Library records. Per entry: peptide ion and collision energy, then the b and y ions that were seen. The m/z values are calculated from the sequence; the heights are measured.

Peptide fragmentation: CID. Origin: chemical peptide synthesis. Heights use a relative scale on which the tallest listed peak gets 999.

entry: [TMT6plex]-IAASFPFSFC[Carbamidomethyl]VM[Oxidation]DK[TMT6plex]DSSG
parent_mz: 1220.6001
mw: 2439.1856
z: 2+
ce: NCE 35
m/z & norm. int. & Annotation \\
1096.052 & 999 & b15^2 \\
719.429 & 813 & b5 \\
722.388 & 759 & y5 \\
1721.771 & 746 & y13 \\
572.361 & 440 & b4 \\
485.328 & 333 & b3 \\
1718.812 & 266 & b13 \\
963.550 & 253 & b7 \\
1038.539 & 253 & b14^2 \\
1197.651 & 213 & b9 \\
414.291 & 200 & b2 \\
1183.084 & 186 & b17^2 \\
1050.582 & 173 & b8 \\
984.451 & 160 & y7 \\
1456.750 & 146 & b11 \\
1390.618 & 133 & y10 \\
1477.650 & 133 & y11 \\
837.415 & 120 & y6 \\
1243.550 & 120 & y9 \\
861.389 & 107 & y13^2 \\
1139.568 & 107 & b16^2 \\
1083.519 & 93 & y8 \\
1357.681 & 93 & b10 \\
1955.872 & 93 & y15 \\
1868.840 & 80 & y14 \\
816.482 & 67 & b6 \\
934.923 & 67 & y14^2 \\
343.254 & 53 & b1 \\
1013.958 & 40 & y16^2 \\
1049.477 & 40 & y17^2 \\
1624.719 & 40 & y12 \\
812.863 & 27 & y12^2 \\
978.439 & 27 & y15^2 \\
1603.785 & 27 & b12 \\

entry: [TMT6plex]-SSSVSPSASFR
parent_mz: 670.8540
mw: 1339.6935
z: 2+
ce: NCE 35
m/z & norm. int. & Annotation \\
590.335 & 999 & b4 \\
664.341 & 949 & y6 \\
677.367 & 809 & b5 \\
491.266 & 749 & b3 \\
751.373 & 639 & y7 \\
1024.506 & 529 & y10 \\
932.489 & 380 & b8 \\
1019.521 & 340 & b9 \\
861.452 & 320 & b7 \\
317.202 & 310 & b1 \\
937.474 & 310 & y9 \\
404.234 & 290 & b2 \\
850.442 & 270 & y8 \\
1166.589 & 240 & b10 \\
376.190 & 150 & y7^2 \\
409.219 & 140 & y3 \\
480.257 & 110 & y4 \\
322.187 & 60 & y2 \\
774.419 & 60 & b6 \\
567.289 & 50 & y5 \\
512.757 & 20 & y10^2 \\
469.241 & 10 & y9^2 \\

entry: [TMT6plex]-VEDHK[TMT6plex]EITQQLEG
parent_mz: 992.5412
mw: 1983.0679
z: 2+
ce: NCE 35
m/z & norm. int. & Annotation \\
955.025 & 999 & b12^2 \\
890.504 & 619 & b11^2 \\
917.457 & 579 & y8 \\
573.308 & 539 & b3 \\
833.962 & 509 & b10^2 \\
1411.774 & 340 & y10 \\
769.933 & 310 & b9^2 \\
598.837 & 180 & b6^2 \\
574.283 & 120 & y5 \\
655.379 & 120 & b7^2 \\
1309.752 & 100 & b7 \\
1196.668 & 90 & b6 \\
458.281 & 80 & b2 \\
1067.625 & 60 & b5 \\
1274.715 & 60 & y9 \\
675.331 & 50 & y6 \\
706.391 & 50 & y10^2 \\
710.367 & 50 & b4 \\
763.904 & 40 & y11^2 \\
1410.799 & 40 & b8 \\
329.239 & 30 & b1 \\
788.415 & 30 & y7 \\
1526.801 & 30 & y11 \\
828.426 & 20 & y12^2 \\
1538.858 & 20 & b9 \\
1655.844 & 20 & y12 \\

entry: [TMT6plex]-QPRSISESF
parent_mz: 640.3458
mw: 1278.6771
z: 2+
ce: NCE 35
m/z & norm. int. & Annotation \\
514.290 & 999 & b7^2 \\
922.463 & 749 & y8 \\
358.229 & 480 & b1 \\
557.806 & 470 & b8^2 \\
449.769 & 150 & b6^2 \\
253.118 & 110 & y2 \\
1027.573 & 100 & b7 \\
349.711 & 80 & b4^2 \\
406.253 & 60 & b5^2 \\
611.383 & 60 & b3 \\
811.499 & 40 & b5 \\
898.531 & 40 & b6 \\
1114.605 & 30 & b8 \\
455.282 & 20 & b2 \\
469.193 & 20 & y4 \\
582.277 & 20 & y5 \\
825.410 & 20 & y7 \\
698.415 & 10 & b4 \\

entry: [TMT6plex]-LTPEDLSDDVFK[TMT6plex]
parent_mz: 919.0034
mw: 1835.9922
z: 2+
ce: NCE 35
m/z & norm. int. & Annotation \\
785.424 & 999 & b5 \\
1052.583 & 929 & y7 \\
622.413 & 490 & y3 \\
737.440 & 450 & y4 \\
1393.705 & 440 & y10 \\
1215.594 & 340 & b9 \\
444.302 & 310 & b2 \\
1100.567 & 300 & b8 \\
343.254 & 180 & b1 \\
523.344 & 170 & y2 \\
376.276 & 160 & y1 \\
1167.609 & 130 & y8 \\
1494.753 & 130 & y11 \\
898.508 & 120 & b6 \\
939.498 & 120 & y6 \\
670.397 & 100 & b4 \\
852.466 & 70 & y5 \\
1314.663 & 70 & b10 \\
1461.731 & 60 & b11 \\
697.356 & 30 & y10^2 \\
747.880 & 30 & y11^2 \\
985.540 & 30 & b7 \\
1296.652 & 30 & y9 \\

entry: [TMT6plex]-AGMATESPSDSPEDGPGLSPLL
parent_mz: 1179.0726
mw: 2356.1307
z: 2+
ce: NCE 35
m/z & norm. int. & Annotation \\
429.271 & 999 & y4 \\
877.429 & 969 & b7 \\
790.397 & 789 & b6 \\
1094.573 & 509 & y11 \\
696.429 & 320 & y7 \\
753.451 & 320 & y8 \\
342.239 & 310 & y3 \\
868.477 & 220 & y9 \\
489.269 & 120 & b3 \\
661.354 & 120 & b5 \\
1061.513 & 90 & b9 \\
560.306 & 70 & b4 \\
997.520 & 40 & y10 \\
542.355 & 30 & y5 \\
974.481 & 20 & b8 \\
1176.540 & 20 & b10 \\
358.229 & 10 & b2 \\

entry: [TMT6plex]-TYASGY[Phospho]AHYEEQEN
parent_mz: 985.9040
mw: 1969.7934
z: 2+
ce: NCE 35
m/z & norm. int. & Annotation \\
919.877 & 999 & b13^2 \\
855.356 & 500 & b12^2 \\
791.327 & 320 & b11^2 \\
952.401 & 290 & b6 \\
1023.439 & 250 & b7 \\
726.805 & 210 & b10^2 \\
1323.561 & 180 & b9 \\
1160.498 & 170 & b8 \\
662.284 & 120 & b9^2 \\
820.799 & 120 & y13^2 \\
1581.646 & 120 & b11 \\
811.310 & 110 & y6 \\
948.369 & 100 & y7 \\
652.350 & 80 & b4 \\
739.267 & 80 & y12^2 \\
1019.406 & 70 & y8 \\
565.318 & 60 & b3 \\
1319.458 & 60 & y10 \\
1452.603 & 60 & b10 \\
580.752 & 50 & b8^2 \\
474.688 & 40 & y7^2 \\
494.281 & 40 & b2 \\
703.748 & 40 & y11^2 \\
709.372 & 40 & b5 \\
519.205 & 30 & y4 \\
631.722 & 30 & y9^2 \\
648.247 & 30 & y5 \\
660.232 & 30 & y10^2 \\
1406.490 & 30 & y11 \\
331.218 & 20 & b1 \\
510.207 & 20 & y8^2 \\
1262.436 & 20 & y9 \\
390.162 & 10 & y3 \\

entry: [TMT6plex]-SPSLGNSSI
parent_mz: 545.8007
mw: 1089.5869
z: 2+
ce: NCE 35
m/z & norm. int. & Annotation \\
872.468 & 999 & b7 \\
614.371 & 772 & b4 \\
501.287 & 681 & b3 \\
785.435 & 681 & b6 \\
590.314 & 500 & y6 \\
477.230 & 454 & y5 \\
219.134 & 409 & y2 \\
317.202 & 318 & b1 \\
774.399 & 273 & y8 \\
306.166 & 227 & y3 \\
671.393 & 227 & b5 \\
959.500 & 182 & b8 \\
414.255 & 91 & b2 \\
420.209 & 91 & y4 \\

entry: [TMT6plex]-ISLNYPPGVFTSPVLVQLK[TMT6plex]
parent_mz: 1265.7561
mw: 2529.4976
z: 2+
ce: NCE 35
m/z & norm. int. & Annotation \\
1711.036 & 999 & y14 \\
820.477 & 816 & b5 \\
657.413 & 516 & b4 \\
1170.672 & 283 & b9 \\
1360.840 & 283 & y10 \\
1025.692 & 266 & y7 \\
1112.724 & 233 & y8 \\
856.021 & 216 & y14^2 \\
1213.772 & 216 & y9 \\
1613.983 & 200 & y13 \\
376.276 & 166 & y1 \\
489.360 & 166 & y2 \\
1071.604 & 166 & b8 \\
1505.820 & 166 & b12 \\
917.529 & 150 & b6 \\
1317.740 & 150 & b10 \\
1874.099 & 150 & y15 \\
716.487 & 133 & y4 \\
1094.633 & 133 & y18^2 \\
617.418 & 117 & y3 \\
829.571 & 117 & y5 \\
1516.930 & 117 & y12 \\
928.639 & 100 & y6 \\
1014.582 & 100 & b7 \\
430.286 & 83 & b2 \\
543.370 & 83 & b3 \\
807.495 & 83 & y13^2 \\
994.575 & 83 & y16^2 \\
1988.142 & 83 & y16 \\
730.458 & 67 & y11^2 \\
1051.117 & 67 & y17^2 \\
1418.788 & 67 & b11 \\
1459.909 & 67 & y11 \\
1914.094 & 67 & b16 \\
937.553 & 50 & y15^2 \\
1602.873 & 50 & b13 \\
1815.025 & 50 & b15 \\
607.390 & 33 & y9^2 \\
680.924 & 33 & y10^2 \\
1701.941 & 33 & b14 \\

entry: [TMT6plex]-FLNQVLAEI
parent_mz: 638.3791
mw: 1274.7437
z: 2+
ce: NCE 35
m/z & norm. int. & Annotation \\
1015.614 & 999 & b7 \\
944.577 & 966 & b6 \\
831.493 & 533 & b5 \\
261.145 & 233 & y2 \\
332.182 & 233 & y3 \\
445.266 & 166 & y4 \\
544.334 & 100 & y5 \\
732.424 & 100 & b4 \\
490.323 & 67 & b2 \\
604.366 & 67 & b3 \\
1144.656 & 67 & b8 \\

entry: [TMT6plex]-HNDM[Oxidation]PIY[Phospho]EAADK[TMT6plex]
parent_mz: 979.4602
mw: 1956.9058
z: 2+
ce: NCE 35
m/z & norm. int. & Annotation \\
596.299 & 999 & b3 \\
376.276 & 480 & y1 \\
1362.621 & 270 & y9 \\
1215.586 & 230 & y8 \\
1582.645 & 160 & b11 \\
743.334 & 140 & b4 \\
633.377 & 90 & y4 \\
491.303 & 70 & y2 \\
367.229 & 60 & b1 \\
481.272 & 60 & b2 \\
953.471 & 60 & b6 \\
562.340 & 50 & y3 \\
598.754 & 40 & b7^2 \\
1005.449 & 40 & y6 \\
1325.543 & 40 & b8 \\
762.419 & 30 & y5 \\
1118.533 & 30 & y7 \\
1396.581 & 30 & b9 \\
1467.618 & 30 & b10 \\
1477.648 & 30 & y10 \\
1591.691 & 30 & y11 \\
681.814 & 10 & y9^2 \\
840.387 & 10 & b5 \\
1196.501 & 10 & b7 \\

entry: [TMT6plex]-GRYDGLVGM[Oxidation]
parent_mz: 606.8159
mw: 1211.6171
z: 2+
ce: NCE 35
m/z & norm. int. & Annotation \\
361.195 & 999 & b4^2 \\
524.293 & 749 & b8^2 \\
495.782 & 579 & b7^2 \\
721.383 & 549 & b4 \\
446.248 & 230 & b6^2 \\
990.557 & 220 & b7 \\
492.249 & 140 & y5 \\
223.075 & 130 & y2 \\
891.489 & 120 & b6 \\
322.143 & 100 & y3 \\
1047.578 & 80 & b8 \\
389.706 & 70 & b5^2 \\
443.293 & 40 & b2 \\
778.405 & 20 & b5 \\

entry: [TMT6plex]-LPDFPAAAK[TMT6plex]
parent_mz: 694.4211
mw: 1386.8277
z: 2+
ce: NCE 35
m/z & norm. int. & Annotation \\
1045.588 & 999 & y8 \\
833.508 & 729 & y6 \\
555.334 & 699 & b3 \\
343.254 & 420 & b1 \\
376.276 & 160 & y1 \\
1012.567 & 100 & b8 \\
447.313 & 70 & y2 \\
702.402 & 70 & b4 \\
518.350 & 60 & y3 \\
523.298 & 40 & y8^2 \\
589.387 & 40 & y4 \\
343.724 & 30 & y5^2 \\
941.529 & 30 & b7 \\
870.492 & 20 & b6 \\
948.535 & 20 & y7 \\